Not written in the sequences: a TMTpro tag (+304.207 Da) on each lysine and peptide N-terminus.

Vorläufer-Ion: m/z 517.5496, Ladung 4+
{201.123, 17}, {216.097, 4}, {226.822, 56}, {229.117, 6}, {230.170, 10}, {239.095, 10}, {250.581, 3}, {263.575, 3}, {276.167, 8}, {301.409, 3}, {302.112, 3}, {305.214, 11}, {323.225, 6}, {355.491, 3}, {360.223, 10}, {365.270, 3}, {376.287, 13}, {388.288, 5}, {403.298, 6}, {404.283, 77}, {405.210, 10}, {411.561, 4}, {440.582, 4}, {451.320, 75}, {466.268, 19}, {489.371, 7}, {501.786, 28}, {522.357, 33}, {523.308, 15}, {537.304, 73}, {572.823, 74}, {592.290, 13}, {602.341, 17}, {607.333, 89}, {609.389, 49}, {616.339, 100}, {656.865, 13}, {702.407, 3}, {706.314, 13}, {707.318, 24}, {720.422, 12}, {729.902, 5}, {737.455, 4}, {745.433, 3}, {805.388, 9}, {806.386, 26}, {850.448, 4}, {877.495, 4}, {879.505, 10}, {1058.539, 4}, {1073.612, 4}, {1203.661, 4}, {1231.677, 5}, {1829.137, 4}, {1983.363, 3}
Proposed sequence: RLNNEAAASVQSAK
Conf.: confident
PTMs: only the fixed ones | Formula: C75[13C]14H153N23[15N]4O28 | Calculated monoisotopic mass: 2066.1729 Da | Precursor error: -1.8 ppm | Share of listed intensity explained: 60% | Bonds covered: 9 of 13 | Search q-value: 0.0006 | Protein match: Uncharacterized protein (Bd3702, Q6MH56) | Protein positions: 199-212 | Species: Bdellovibrio bacteriovorus | Measured neutral mass: 2066.169 Da | Residues the ladder does not order: R1-E5
Ion assignments:
m/z 451.32: y1 +K
m/z 522.36: y2 +A
m/z 609.39: y3 +S
m/z 737.46: y4 +Q
m/z 466.27: b5^2+
m/z 501.79: b6^2+ +A
m/z 1073.61: b7 +A
m/z 537.30: b7^2+
m/z 572.82: b8^2+ +A
m/z 1231.68: b9 +S
m/z 616.34: b9^2+
m/z 729.90: b11^2+ +VQ
m/z 720.42: y4-17
m/z 360.22: y4-18^2+
m/z 607.33: b9-18^2+
m/z 656.87: b10-18^2+
m/z 216.10: int(QS)
m/z 305.21: cleaved tag

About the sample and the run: The sample originates from Bdellovibrio bacteriovorus HD100. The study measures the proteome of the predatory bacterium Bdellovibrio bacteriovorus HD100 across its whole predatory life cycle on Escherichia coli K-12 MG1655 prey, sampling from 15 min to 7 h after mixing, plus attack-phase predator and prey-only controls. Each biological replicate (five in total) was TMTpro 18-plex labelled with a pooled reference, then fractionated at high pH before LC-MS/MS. Recorded for this sample: strain: HD100 and K-12 MG1655; material: cell pellet; genotype: wild type; medium: Ca/HEPES buffer. Digestion: trypsin. Spectra were acquired on Orbitrap Fusion Lumos.